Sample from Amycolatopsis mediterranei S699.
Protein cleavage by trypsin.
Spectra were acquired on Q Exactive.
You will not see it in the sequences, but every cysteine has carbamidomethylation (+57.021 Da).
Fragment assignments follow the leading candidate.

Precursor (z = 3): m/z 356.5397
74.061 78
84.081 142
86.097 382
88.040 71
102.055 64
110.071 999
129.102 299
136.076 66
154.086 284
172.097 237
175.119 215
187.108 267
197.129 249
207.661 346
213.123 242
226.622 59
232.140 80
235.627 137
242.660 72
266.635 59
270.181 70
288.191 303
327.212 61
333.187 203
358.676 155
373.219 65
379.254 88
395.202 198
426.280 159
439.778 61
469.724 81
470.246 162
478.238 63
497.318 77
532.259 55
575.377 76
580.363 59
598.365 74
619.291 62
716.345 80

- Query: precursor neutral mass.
  1066.597 Da; that is (m/z − 1.00728) times 3.

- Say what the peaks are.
  175.119	y1+
232.140	y2+
333.187	y3+
470.246	y4+
235.627	y4++
327.212	b3+
426.280	b4+
497.318	b5+
598.365	b6+
226.622	y4-H2O++
270.181	internal-AVV
74.061	T immonium
110.071	H immonium

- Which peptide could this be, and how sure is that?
  RAVVATHTGR
Match confidence: 99%
Likely also present: DVHPSHYGR, charge 3, m/z 356.51; its peaks: y3+ 395.202, y4+ 532.259, y5+ 619.291, y6+ 716.345